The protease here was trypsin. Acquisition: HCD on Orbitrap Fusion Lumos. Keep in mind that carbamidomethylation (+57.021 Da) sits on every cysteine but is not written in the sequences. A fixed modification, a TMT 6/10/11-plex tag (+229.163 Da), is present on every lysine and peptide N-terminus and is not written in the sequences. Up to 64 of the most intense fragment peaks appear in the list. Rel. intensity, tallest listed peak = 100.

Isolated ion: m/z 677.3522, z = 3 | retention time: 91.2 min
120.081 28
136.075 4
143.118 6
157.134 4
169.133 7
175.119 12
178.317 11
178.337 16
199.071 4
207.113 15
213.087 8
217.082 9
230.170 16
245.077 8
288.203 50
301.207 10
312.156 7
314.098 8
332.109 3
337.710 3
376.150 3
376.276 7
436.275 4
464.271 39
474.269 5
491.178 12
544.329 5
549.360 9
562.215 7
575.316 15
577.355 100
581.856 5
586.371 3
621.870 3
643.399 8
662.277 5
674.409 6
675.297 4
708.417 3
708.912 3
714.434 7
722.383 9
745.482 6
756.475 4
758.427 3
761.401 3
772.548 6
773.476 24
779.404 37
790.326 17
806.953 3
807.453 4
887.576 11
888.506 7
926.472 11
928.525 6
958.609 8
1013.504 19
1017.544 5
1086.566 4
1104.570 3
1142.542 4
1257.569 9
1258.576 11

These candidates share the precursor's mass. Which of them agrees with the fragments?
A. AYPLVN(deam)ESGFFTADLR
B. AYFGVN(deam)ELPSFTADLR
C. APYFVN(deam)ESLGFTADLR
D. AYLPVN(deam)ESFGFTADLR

It's D: AYLPVN(deam)ESFGFTADLR. b and y ions that find a matching peak: 16 for A, 7 for B, 8 for C and 18 for D.

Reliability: 99%
Ion assignments:
ion	m/z
b3	577.355
y2	288.203
b2	464.271
y7	779.404
immonium F	120.081
b5	773.476
y9	1013.504
whole tag	230.170
y5	575.316
y1	175.119
y8	926.472
y11 isotope	1258.576
b1	301.207
a3	549.360
y6	722.383
y11	1257.569
internal-ES	217.082
internal-N(deam)ES-H2O	314.098
internal-N(deam)E	245.077
internal-PVN(deam)	312.156
b6	888.506
b4	674.409
a5	745.482
y4	474.269
b7	1017.544
b8-H2O	1086.566
internal-ES-H2O	199.071
a2	436.275
internal-PVN(deam)ESF	675.297
y10	1142.542
immonium Y	136.075
internal-N(deam)ES	332.109
y7-H2O	761.401
b8	1104.570